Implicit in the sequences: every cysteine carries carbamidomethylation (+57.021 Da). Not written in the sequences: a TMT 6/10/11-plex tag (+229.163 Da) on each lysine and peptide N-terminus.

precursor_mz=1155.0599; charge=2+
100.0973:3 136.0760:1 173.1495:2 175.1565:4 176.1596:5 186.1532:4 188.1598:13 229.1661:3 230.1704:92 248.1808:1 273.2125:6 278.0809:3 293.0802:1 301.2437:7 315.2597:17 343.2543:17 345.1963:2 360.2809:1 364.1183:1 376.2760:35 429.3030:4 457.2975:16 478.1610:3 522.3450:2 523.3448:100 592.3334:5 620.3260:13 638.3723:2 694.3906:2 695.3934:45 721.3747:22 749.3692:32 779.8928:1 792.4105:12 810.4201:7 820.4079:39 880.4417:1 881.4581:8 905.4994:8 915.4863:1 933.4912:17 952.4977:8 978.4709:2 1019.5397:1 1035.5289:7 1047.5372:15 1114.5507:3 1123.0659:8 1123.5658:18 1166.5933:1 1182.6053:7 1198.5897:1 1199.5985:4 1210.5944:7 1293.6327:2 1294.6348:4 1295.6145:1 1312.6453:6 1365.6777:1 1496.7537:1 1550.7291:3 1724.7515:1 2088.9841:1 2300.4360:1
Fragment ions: y1 +K 376.28, y2 +F 523.34, y3 +D 638.37, y4 +G 695.39, y5 +D 810.42, y6 +A 881.46, y7 +A 952.50, b1 +L 343.25, b2 +N 457.30, b3 +M[Dioxidation] 620.33, b4 +E 749.37, b5 +A 820.41, b6 +I 933.49, b7 +N 1047.54, b8 +Y 1210.59, y5-H2O 792.41, y8-CH4SO 1035.53, y9-CH4SO 1198.59, y10-CH4SO 1312.65, y12-CH4SO 1496.75, b6-H2O 915.49, b9-CH4SO 1293.63, b12-CH4SO 1550.73, a1 315.26, a2 429.30, a3 592.33, a4 721.37, a6 905.50, a7 1019.54, a8 1182.61, precursor-CH4SO++ 1123.07, internal NM[Dioxidation] 278.08, internal M[Dioxidation]E 293.08, internal M[Dioxidation]EA 364.12, internal NM[Dioxidation]EA 478.16, immonium Y 136.08, cleaved tag 230.17, precursor-CH4SO++ M+1 1123.57
Best match: LNM[Dioxidation]EAINYM[Oxidation]AADGDFK (good)
Modified residues: dioxidation on M3 and oxidation on M9
Formula: C94[13C]8H159N21[15N]2O33S2
Backbone bonds with an ion: 15 of 15
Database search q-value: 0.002
From protein: Galectin-1 (Lgals1, P16045)
Protein positions: 113-128
Taxon: Mus musculus
Precursor neutral mass: 2308.105 Da
Order not fixed by the main ion series: none

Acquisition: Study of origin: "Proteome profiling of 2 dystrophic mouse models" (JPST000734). The sample comes from Mus musculus. Recorded for this sample: strain: C57BL/6 background; material: tibialis anterior muscle; health: mixed: healthy and Duchenne muscular dystrophy models; multiplexed genotypes: wild type, mdx, mdx52 (3 mice each); fraction: IEF fraction 21. Enzyme used for proteolysis: trypsin. Instrument = Q Exactive; fragmentation = HCD.